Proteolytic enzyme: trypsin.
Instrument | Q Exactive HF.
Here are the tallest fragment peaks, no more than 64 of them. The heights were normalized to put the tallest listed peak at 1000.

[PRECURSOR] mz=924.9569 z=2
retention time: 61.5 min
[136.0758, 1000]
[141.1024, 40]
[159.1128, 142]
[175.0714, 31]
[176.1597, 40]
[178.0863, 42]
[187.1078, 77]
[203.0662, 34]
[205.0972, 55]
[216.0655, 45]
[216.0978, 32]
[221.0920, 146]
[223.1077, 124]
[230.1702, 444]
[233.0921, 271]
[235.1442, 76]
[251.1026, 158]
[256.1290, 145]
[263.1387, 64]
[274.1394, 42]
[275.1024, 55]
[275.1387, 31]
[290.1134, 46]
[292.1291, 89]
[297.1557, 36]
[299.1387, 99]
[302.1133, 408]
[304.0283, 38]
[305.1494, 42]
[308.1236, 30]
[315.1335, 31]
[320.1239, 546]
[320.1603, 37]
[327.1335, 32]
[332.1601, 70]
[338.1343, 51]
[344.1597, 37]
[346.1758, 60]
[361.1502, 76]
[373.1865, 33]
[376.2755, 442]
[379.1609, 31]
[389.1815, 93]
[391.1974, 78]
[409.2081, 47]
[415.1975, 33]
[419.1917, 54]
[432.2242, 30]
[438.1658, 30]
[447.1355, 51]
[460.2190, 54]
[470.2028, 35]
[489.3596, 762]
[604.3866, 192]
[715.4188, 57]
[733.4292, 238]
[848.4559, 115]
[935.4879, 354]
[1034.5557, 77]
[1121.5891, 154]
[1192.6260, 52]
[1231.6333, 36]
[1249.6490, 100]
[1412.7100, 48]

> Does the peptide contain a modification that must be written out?
Yes. Modification(s): a TMT 6/10/11-plex tag on K15.

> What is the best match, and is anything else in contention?
  YSSVYGASVSDEDLK[TMT6plex]: 99%

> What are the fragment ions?
376.2755 is y1 +K[TMT6plex] | 489.3596 is y2 +L | 604.3866 is y3 +D | 733.4292 is y4 +E | 848.4559 is y5 +D | 935.4879 is y6 +S | 1034.5557 is y7 +V | 1121.5891 is y8 +S | 1192.6260 is y9 +A | 1249.6490 is y10 +G | 1412.7100 is y11 +Y | 251.1026 is b2 +YS | 338.1343 is b3 +S | 715.4188 is y4-H2O | 1231.6333 is y10-H2O | 233.0921 is b2-H2O | 320.1239 is b3-H2O | 419.1917 is b4-H2O | 223.1077 is a2 | 159.1128 is internal-SV-CO | 175.0714 is internal-SS | 187.1078 is internal-SV | 203.0662 is internal-SD | 216.0978 is internal-GAS | 221.0920 is internal-YG | 235.1442 is internal-VY-CO | 256.1290 is internal-SSV-H2O | 263.1387 is internal-VY | 274.1394 is internal-SSV | 292.1291 is internal-YGA | 320.1603 is internal-VYG | 379.1609 is internal-YGAS | 391.1974 is internal-VYGA | 447.1355 is internal-SDED | 136.0758 is imm. Y | 230.1702 is cleaved tag

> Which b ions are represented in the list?
b2 and b3.